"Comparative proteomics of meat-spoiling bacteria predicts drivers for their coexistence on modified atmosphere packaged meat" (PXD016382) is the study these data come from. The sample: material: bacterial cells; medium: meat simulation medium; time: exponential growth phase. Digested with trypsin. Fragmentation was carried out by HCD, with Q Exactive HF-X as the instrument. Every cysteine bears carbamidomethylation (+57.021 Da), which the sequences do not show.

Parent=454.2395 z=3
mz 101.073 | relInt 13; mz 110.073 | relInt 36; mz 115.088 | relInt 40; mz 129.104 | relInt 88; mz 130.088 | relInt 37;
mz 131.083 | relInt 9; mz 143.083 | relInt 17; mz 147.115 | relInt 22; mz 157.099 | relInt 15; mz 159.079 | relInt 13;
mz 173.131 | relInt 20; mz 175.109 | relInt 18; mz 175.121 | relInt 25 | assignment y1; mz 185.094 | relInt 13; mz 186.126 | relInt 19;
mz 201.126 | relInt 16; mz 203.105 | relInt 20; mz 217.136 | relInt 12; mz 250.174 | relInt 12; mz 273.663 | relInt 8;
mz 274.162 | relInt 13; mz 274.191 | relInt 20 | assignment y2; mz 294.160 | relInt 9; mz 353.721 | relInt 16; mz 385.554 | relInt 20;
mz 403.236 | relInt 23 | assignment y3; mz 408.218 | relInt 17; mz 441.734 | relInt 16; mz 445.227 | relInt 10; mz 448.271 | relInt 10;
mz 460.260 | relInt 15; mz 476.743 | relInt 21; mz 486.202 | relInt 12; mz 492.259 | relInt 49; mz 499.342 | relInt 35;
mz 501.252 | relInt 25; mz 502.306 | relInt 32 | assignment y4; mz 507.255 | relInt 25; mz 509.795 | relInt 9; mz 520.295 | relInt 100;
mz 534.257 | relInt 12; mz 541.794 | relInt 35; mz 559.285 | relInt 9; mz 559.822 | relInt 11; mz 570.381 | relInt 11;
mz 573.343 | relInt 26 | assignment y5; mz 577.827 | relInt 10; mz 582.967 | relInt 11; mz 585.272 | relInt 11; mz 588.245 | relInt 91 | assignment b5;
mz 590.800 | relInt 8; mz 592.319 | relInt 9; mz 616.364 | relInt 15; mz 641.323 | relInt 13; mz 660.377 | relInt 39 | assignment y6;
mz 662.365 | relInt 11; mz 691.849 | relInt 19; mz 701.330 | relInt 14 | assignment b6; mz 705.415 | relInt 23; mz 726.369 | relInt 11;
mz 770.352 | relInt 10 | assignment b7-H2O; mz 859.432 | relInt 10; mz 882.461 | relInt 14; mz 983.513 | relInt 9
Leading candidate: RNDSDISAVEVR [confident]
Calculated mass: 1359.6743 Da; Precursor error: +16.4 ppm; Explained intensity: 21%; Backbone bonds with an ion: 7 of 11; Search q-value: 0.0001; Taxon: Carnobacterium divergens; Order not shown by the fragments: R1-D5